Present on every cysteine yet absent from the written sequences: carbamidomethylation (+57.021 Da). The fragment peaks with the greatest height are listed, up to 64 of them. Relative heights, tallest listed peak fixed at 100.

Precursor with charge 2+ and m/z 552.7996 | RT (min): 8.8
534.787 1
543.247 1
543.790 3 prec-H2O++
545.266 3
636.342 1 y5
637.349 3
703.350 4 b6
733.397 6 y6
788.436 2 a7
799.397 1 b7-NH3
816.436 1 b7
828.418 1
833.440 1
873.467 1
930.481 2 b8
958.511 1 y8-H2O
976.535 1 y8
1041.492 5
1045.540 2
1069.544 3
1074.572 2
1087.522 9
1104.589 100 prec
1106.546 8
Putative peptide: QSRPSFINR
Assignment confidence: 90%
PTMs: none | Bonds covered: 6 of 8 | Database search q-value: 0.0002 | From protein: Tumor protein p63-regulated gene 1-like protein (Tprg1l, Q9DBS2) | Protein positions: 164-172 | Taxon: Mus musculus | Precursor neutral mass: 1103.585 Da | Residues the ladder does not order: S2-R3, S5-F6

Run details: This one is from Mus musculus. Camk2a+ excitatory neurons in mice were labelled in vivo with a cell-type-specific BONCAT tool (mutant PheRS expressed under Camk2a-Cre), brain regions were dissected, and labelled nascent proteins were enriched and analysed by LC-MS. These runs compare cortex from a BONCAT transgenic mouse with a wild-type background control to identify labelled neuronal proteins. Sample details: extract: BONCAT-labelled protein enrichment (DBCO beads). Protease for the digest: trypsin. The instrument used was timsTOF Pro.